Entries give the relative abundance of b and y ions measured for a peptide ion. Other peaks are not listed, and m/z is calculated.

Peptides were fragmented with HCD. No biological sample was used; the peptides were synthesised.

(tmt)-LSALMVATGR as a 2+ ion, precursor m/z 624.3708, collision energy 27
175.119 , 41 [y1]
343.254 , 76 [b1]
404.225 , 8 [y4]
430.286 , 19 [b2]
501.323 , 16 [b3]
503.294 , 8 [y5]
614.407 , 22 [b4]
634.334 , 20 [y6]
745.448 , 43 [b5]
747.418 , 15 [y7]
818.455 , 22 [y8]
844.516 , 40 [b6]
905.487 , 100 [y9]
915.553 , 45 [b7]
1016.601 , 20 [b8]

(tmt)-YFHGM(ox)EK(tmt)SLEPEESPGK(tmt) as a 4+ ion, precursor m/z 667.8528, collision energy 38
265.679 , 56 [y3^2]
309.195 , 7 [y4^2]
339.184 , 9 [b3^2]
367.695 , 11 [b4^2]
376.276 , 18 [y1]
393.234 , 7 [b1]
433.297 , 54 [y2]
441.212 , 5 [b5^2]
456.578 , 6 [b7^3]
485.588 , 12 [b8^3]
486.764 , 4 [y7^2]
505.734 , 3 [b6^2]
523.283 , 12 [b9^3]
530.350 , 100 [y3]
540.302 , 18 [b2]
566.297 , 32 [b10^3]
598.648 , 4 [b11^3]
617.382 , 31 [y4]
641.662 , 6 [b12^3]
677.361 , 11 [b3]
684.363 , 5 [b7^2]
727.879 , 6 [b8^2]
734.382 , 3 [b4]
746.425 , 13 [y5]
784.421 , 8 [b9^2]
848.942 , 36 [b10^2]
875.467 , 3 [y6]
972.520 , 12 [y7]
1026.511 , 3 [b13^2]

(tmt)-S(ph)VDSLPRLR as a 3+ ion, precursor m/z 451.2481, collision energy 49
175.119 , 100 [y1]
271.182 , 50 [y4^2]
288.203 , 37 [y2]
327.724 , 11 [y5^2]
371.240 , 56 [y6^2]
397.169 , 18 [b1]
428.754 , 5 [y7^2]
444.304 , 3 [y3]
478.288 , 3 [y8^2]
541.357 , 26 [y4]
611.264 , 8 [b3]
741.473 , 4 [y6]
856.500 , 2 [y7]

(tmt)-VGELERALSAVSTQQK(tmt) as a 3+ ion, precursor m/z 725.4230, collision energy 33
316.700 , 8 [y3^2]
329.239 , 59 [b1]
367.224 , 6 [y4^2]
376.276 , 100 [y1]
386.260 , 10 [b2]
410.740 , 5 [y5^2]
457.269 , 54 [b6^2]
460.274 , 6 [y6^2]
492.787 , 14 [b7^2]
504.334 , 80 [y2]
515.303 , 38 [b3]
592.845 , 20 [b9^2]
628.364 , 64 [b10^2]
632.393 , 48 [y3]
677.898 , 80 [b11^2]
709.420 , 79 [y11^2]
721.414 , 50 [b12^2]
733.441 , 45 [y4]
757.429 , 30 [b5]
771.938 , 25 [b13^2]
820.473 , 89 [y5]
830.483 , 41 [y13^2]
835.967 , 24 [b14^2]
895.004 , 6 [y14^2]
899.997 , 32 [b15^2]
923.515 , 60 [y15^2]
990.578 , 11 [y7]
1077.610 , 9 [y8]

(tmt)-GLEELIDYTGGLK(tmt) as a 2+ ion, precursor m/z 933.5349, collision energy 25
287.192 , 8 [b1]
376.276 , 48 [y1]
400.276 , 18 [b2]
489.360 , 6 [y2]
529.318 , 24 [b3]
546.381 , 12 [y3]
603.403 , 26 [y4]
658.361 , 31 [b4]
704.450 , 26 [y5]
771.445 , 36 [b5]
867.514 , 100 [y6]
884.529 , 46 [b6]
982.541 , 55 [y7]
999.556 , 98 [b7]
1095.625 , 30 [y8]
1162.619 , 17 [b8]
1208.709 , 15 [y9]
1263.667 , 13 [b9]
1320.688 , 7 [b10]
1337.751 , 14 [y10]
1377.710 , 6 [b11]
1466.794 , 12 [y11]
1490.794 , 16 [b12]
1579.878 , 5 [y12]

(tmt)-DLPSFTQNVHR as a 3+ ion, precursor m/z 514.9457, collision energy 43
156.593 , 1 [y2^2]
175.119 , 39 [y1]
312.178 , 19 [y2]
345.197 , 78 [b1]
411.246 , 12 [y3]
458.281 , 100 [b2]
525.289 , 25 [y4]
555.334 , 14 [b3]
642.366 , 51 [b4]
653.348 , 16 [y5]
754.395 , 15 [y6]
789.434 , 7 [b5]
890.482 , 1 [b6]
901.464 , 3 [y7]
988.496 , 2 [y8]

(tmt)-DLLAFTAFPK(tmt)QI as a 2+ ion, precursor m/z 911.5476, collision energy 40
345.197 , 100 [b1]
458.281 , 78 [b2]
571.365 , 68 [b3]
617.418 , 7 [y3]
642.402 , 61 [b4]
714.471 , 88 [y4]
781.971 , 3 [b10^2]
789.471 , 24 [b5]
861.540 , 17 [y5]
890.518 , 19 [b6]
932.577 , 7 [y6]
961.556 , 14 [b7]
1033.624 , 7 [y7]
1108.624 , 7 [b8]
1180.693 , 4 [y8]
1251.730 , 3 [y9]

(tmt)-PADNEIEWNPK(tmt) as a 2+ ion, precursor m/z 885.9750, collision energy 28
376.276 , 9 [y1]
398.260 , 9 [b2]
473.328 , 100 [y2]
513.287 , 54 [b3]
587.371 , 18 [y3]
627.330 , 6 [b4]
756.373 , 15 [b5]
773.451 , 16 [y4]
869.457 , 13 [b6]
902.493 , 11 [y5]
998.499 , 20 [b7]
1015.577 , 6 [y6]
1144.620 , 2 [y7]
1184.578 , 8 [b8]
1258.663 , 12 [y8]
1298.621 , 16 [b9]
1373.690 , 2 [y9]
1444.727 , 1 [y10]